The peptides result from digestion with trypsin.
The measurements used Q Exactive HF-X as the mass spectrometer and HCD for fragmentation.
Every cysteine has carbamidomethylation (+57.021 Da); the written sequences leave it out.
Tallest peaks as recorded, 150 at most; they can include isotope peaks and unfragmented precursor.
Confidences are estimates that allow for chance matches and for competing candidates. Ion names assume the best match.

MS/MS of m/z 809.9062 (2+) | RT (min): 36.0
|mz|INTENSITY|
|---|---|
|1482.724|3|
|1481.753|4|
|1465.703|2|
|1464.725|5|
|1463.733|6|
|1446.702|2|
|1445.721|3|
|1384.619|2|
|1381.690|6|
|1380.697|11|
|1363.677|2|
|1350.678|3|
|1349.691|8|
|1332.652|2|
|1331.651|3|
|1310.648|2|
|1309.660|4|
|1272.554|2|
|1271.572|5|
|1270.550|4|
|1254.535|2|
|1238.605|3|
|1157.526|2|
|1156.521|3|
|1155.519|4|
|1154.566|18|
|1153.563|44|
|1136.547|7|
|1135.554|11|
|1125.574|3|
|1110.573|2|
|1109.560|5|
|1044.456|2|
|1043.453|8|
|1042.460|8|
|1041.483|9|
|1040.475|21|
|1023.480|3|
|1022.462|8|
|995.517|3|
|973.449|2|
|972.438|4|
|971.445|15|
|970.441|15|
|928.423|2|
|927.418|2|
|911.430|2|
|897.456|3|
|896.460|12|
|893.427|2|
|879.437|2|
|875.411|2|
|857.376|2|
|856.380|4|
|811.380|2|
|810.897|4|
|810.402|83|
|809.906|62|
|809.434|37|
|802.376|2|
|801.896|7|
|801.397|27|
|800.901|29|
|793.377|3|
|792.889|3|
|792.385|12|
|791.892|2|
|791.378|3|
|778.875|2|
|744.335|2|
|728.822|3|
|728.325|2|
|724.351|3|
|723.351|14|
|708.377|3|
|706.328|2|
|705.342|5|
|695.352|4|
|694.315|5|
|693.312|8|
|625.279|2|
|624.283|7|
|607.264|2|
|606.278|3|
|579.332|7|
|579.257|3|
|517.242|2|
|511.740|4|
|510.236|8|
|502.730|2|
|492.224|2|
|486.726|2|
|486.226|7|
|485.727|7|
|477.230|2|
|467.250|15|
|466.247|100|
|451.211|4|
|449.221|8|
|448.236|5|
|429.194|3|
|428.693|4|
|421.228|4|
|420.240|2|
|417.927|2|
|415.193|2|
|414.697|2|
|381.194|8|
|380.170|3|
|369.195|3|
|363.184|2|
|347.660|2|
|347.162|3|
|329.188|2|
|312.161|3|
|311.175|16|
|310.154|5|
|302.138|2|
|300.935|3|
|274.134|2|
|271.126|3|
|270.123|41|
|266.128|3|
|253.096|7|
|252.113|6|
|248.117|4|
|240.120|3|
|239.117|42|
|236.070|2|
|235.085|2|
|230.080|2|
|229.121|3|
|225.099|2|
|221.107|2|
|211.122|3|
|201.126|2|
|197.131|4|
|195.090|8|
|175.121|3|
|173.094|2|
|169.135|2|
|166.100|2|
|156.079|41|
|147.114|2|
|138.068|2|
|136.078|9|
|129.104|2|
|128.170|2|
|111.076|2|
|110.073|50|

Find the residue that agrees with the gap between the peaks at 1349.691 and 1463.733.
The observed gap, 114.042, agrees with the residue mass of asparagine (N), 114.043.

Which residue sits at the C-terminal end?
It is histidine (H).

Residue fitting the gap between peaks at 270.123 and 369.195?
The residue mass of valine (V) is 99.068, which matches the gap of 99.072.

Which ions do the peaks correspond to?
156.079 [y1+ +H], 270.123 [y2+ +N], 369.195 [y3+ +V], 466.247 [y4+ +P], 579.332 [y5+ +I], 708.377 [y6+ +E], 896.460 [y8+ +ST], 995.517 [y9+ +V], 1109.560 [y10+ +N], 1238.605 [y11+ +E], 1309.660 [y12+ +A], 1380.697 [y13+ +A], 1481.753 [y14+ +T], 239.117 [b2+ +HT], 310.154 [b3+ +A], 381.194 [b4+ +A], 510.236 [b5+ +E], 624.283 [b6+ +N], 723.351 [b7+ +V], 911.430 [b9+ +ST], 1040.475 [b10+ +E], 1153.563 [b11+ +I], 1349.691 [b13+ +PV], 1463.733 [b14+ +N], 138.068 [y1-H2O+], 252.113 [y2-H2O+], 253.096 [y2-NH3+], 448.236 [y4-H2O+], 449.221 [y4-NH3+], 879.437 [y8-NH3+], 1363.677 [y13-NH3+], 221.107 [b2-H2O+], 363.184 [b4-H2O+], 492.224 [b5-H2O+], 606.278 [b6-H2O+], 607.264 [b6-NH3+], 705.342 [b7-H2O+], 706.328 [b7-NH3+], 792.385 [b8-H2O+], 893.427 [b9-H2O+], 1022.462 [b10-H2O+], 511.740 [b10-H2O++], 1135.554 [b11-H2O+], 1445.721 [b14-H2O+], 1446.702 [b14-NH3+], 211.122 [a2+], 695.352 [a7+], 1125.574 [a11+], 800.901 [parent-H2O++], 809.906 [parent++], 169.135 [internal PV-CO], 173.094 [internal TA], 197.131 [internal PV], 311.175 [internal PVN], 110.073 [imm H], 111.076 [imm H isotope], 240.120 [b2+ isotope], 271.126 [y2+ isotope], 467.250 [y4+ isotope], 724.351 [b7+ isotope], 801.397 [parent-H2O++ isotope], 801.896 [parent-H2O++ 2nd isotope], 810.402 [parent++ isotope], 810.897 [parent++ 2nd isotope], 897.456 [y8+ isotope], 1041.483 [b10+ isotope], 1110.573 [y10+ isotope], 1136.547 [b11-H2O+ isotope], 1154.566 [b11+ isotope], 1381.690 [y13+ isotope], 1464.725 [b14+ isotope]

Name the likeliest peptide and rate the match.
HTAAENVSTEIPVNH (confidence 0.99)